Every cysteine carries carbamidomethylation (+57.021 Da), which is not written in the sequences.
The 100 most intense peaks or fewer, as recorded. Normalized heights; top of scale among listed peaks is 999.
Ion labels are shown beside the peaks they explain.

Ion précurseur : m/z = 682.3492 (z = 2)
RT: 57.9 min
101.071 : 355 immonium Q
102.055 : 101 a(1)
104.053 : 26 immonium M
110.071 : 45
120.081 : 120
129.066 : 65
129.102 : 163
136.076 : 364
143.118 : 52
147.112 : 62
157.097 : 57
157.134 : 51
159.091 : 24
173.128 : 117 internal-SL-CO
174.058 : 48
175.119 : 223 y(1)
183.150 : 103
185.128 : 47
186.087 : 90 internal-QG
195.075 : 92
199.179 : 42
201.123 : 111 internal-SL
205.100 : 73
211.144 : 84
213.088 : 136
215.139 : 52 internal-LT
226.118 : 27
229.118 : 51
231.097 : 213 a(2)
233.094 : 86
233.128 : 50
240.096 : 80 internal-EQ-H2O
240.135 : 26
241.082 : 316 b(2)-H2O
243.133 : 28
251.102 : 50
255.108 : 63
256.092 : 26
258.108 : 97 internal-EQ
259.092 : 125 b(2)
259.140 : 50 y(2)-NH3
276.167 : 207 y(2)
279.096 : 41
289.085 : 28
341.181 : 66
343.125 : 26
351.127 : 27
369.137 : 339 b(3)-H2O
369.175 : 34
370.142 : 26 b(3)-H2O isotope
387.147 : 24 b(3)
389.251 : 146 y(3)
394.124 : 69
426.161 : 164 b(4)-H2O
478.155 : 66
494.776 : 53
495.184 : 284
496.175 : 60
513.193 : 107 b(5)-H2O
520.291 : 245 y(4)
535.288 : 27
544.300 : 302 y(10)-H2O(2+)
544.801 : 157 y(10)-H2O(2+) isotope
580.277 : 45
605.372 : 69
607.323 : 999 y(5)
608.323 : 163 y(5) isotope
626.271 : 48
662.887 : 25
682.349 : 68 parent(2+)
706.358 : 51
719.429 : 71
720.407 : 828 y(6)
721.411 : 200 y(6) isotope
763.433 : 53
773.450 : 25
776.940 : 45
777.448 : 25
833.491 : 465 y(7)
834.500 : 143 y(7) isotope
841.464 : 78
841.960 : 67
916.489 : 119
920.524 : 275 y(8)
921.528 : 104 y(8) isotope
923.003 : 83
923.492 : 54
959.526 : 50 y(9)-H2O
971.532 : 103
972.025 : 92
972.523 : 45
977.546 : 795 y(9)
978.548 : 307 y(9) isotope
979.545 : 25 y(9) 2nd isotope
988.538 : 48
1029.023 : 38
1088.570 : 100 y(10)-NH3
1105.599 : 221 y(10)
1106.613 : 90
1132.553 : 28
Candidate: EEQGSLLSMLTR
Confidence: 0.99
Not ruled out: n/a
Mods: none; Formula: C56H98N16O21S; Calculated mass: 1362.6813 Da; Precursor mass error: +1.9 ppm; Bond coverage: 10 of 11; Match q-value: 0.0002; Protein match: Transcriptional regulator (FRAAL0711, Q0RSS5); Position in protein: 119-130; Organism: Frankia alni; Observed mass: 1362.684 Da

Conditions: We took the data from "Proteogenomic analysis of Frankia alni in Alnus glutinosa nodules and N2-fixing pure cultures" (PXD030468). Sample organism: Frankia alni. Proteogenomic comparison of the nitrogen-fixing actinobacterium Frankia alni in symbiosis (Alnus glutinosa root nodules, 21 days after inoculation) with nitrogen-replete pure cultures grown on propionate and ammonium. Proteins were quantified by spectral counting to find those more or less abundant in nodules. The sample: strain: ACN14a. Protease for the digest: trypsin. Instrument: Q Exactive HF.